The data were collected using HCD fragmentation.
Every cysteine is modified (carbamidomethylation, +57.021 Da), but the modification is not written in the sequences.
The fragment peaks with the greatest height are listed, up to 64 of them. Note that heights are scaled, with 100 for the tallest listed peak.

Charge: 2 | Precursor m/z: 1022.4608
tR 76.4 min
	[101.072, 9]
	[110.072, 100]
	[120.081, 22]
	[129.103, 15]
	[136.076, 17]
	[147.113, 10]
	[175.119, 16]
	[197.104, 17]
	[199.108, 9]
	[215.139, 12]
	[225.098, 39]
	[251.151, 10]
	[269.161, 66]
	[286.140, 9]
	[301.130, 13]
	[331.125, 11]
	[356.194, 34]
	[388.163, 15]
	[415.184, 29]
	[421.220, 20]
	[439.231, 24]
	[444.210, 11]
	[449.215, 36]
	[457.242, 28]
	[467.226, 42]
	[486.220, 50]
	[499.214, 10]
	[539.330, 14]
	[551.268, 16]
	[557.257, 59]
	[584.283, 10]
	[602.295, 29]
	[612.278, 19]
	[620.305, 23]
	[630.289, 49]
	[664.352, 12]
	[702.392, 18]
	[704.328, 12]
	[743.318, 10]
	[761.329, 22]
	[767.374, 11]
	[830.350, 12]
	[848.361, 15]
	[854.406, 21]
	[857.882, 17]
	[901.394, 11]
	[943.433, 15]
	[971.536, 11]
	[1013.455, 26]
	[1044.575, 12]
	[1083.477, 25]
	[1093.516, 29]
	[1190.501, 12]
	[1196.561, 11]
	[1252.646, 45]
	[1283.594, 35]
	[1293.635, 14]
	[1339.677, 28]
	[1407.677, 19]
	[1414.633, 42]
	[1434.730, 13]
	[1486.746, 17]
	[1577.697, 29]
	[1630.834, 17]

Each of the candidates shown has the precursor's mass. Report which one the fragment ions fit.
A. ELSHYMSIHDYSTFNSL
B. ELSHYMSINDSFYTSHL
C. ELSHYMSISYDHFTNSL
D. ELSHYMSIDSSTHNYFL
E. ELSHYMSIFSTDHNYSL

B (ELSHYMSINDSFYTSHL).

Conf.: almost certain
Ion assignments: {"H immonium": 110.07, "F immonium": 120.08, "Y immonium": 136.08, "internal SH-CO": 197.10, "a2": 215.14, "internal SH": 225.10, "y2-H2O": 251.15, "y2": 269.16, "internal HY": 301.13, "y3": 356.19, "internal SHY": 388.16, "y4-H2O": 439.23, "b4-H2O": 449.22, "y4": 457.24, "b4": 467.23, "y5-H2O": 602.30, "b5-H2O": 612.28, "y5": 620.31, "b5": 630.29, "b6-H2O": 743.32, "b6": 761.33, "y6": 767.37, "b7-H2O": 830.35, "b7": 848.36, "y7": 854.41, "y14^2": 857.88, "y15^2": 901.39, "b8-H2O": 943.43, "parent-H2O^2": 1013.46, "y9": 1083.48, "y10": 1196.56, "y11": 1283.59, "y12": 1414.63, "y13": 1577.70}